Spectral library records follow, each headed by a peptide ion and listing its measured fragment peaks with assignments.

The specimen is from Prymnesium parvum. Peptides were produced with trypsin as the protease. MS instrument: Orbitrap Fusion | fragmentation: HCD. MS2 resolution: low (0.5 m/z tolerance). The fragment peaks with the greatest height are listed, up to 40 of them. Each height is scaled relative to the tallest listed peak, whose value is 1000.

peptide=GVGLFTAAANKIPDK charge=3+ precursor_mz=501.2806
127.10/54;
129.16/1000 <a2 or y1-18>;
130.13/99;
143.16/183;
147.12/154 <y1>;
157.12/203 <b2>;
159.13/315;
171.03/95;
175.16/76;
183.15/60;
185.17/102;
187.10/94;
213.16/50;
214.12/152 <b3>;
221.16/94;
231.08/93;
233.20/52;
249.14/62;
251.08/228;
258.12/49;
262.13/75 <y2>;
299.22/54 <a4>;
318.16/92;
341.08/69;
359.19/383 <y3>;
436.79/62;
472.20/90 <y4>;
514.81/71 <y10^2>;
569.35/140;
573.37/56;
588.27/51 <y11^2>;
661.35/59;
670.43/62;
672.40/65;
723.39/100 <y14^2>;
785.45/80 <y7>;
788.49/52 <b9>;
856.43/98 <y8>;
927.54/79 <y9>;
1028.59/51 <y10>
P(correct): 0.99

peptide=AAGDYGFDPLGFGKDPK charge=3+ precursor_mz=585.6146
136.07/246 <immonium Y>;
143.14/309 <b2>;
147.15/176 <y1>;
177.12/41;
183.15/48 <b3-17>;
199.17/45;
200.09/65 <b3>;
226.19/120 <y2-18>;
227.11/131 <y2-17>;
240.11/60;
244.17/1000 <y2>;
245.13/46;
251.09/46;
301.22/43;
315.19/68 <b4>;
328.16/59;
456.71/137;
457.24/172;
483.21/51;
505.32/112;
544.39/54 <y5>;
573.35/132;
574.29/75;
639.30/41 <y12^2>;
686.47/68;
687.47/47;
697.43/75;
715.41/243;
748.43/130 <y7>;
816.53/43;
830.46/78;
912.64/138;
913.53/175;
958.57/151 <y9>;
959.56/63 <y9 iso1>;
1034.49/116;
1035.47/49;
1197.57/63;
1198.64/43;
1369.55/71
P(correct): 0.99

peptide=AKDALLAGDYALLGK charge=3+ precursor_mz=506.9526
129.17/541 <y1-18>;
130.13/251;
131.05/376;
136.10/1000 <immonium Y>;
157.15/300;
159.11/355 <y3^2>;
173.09/255;
175.15/249;
185.23/425;
187.18/325;
199.14/526;
200.19/470;
204.18/845 <y2>;
217.20/483;
227.15/294;
235.20/268;
244.13/326;
251.02/354;
272.09/274;
300.16/410;
315.24/258 <b3>;
317.24/760 <y3>;
318.17/249;
348.28/264;
430.27/402 <y4>;
499.31/552 <b5>;
500.38/259;
501.43/583 <y5>;
502.32/369;
570.33/252;
612.38/320 <b6>;
617.32/257;
632.39/302;
633.43/474;
664.42/289 <y6>;
665.38/281;
769.44/396;
780.55/259;
787.50/826;
837.46/516
P(correct): 0.99

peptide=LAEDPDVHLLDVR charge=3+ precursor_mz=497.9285
155.04/41;
157.19/441 <a2 or y1-18>;
173.12/74;
175.08/120 <y1>;
185.16/267 <b2>;
199.15/34;
201.07/91;
213.01/167;
227.12/35;
237.15/90;
245.07/46;
251.14/73;
257.18/42 <y2-17>;
274.23/1000 <y2>;
284.25/38;
312.21/53 <b6-18^2>;
316.14/54;
328.14/73;
376.75/83 <y6^2>;
389.30/43 <y3>;
426.26/75 <y7^2>;
449.19/54;
476.24/37;
479.33/100;
502.27/129 <y4>;
532.31/192 <y9^2>;
562.36/42;
578.35/69;
589.85/34 <y10^2>;
609.32/51;
615.43/227 <y5>;
655.22/68;
675.45/35;
718.45/38;
752.42/325 <y6>;
790.39/160;
851.61/64 <y7>;
966.48/55 <y8>;
1063.59/104 <y9>;
1105.56/41
P(correct): 0.99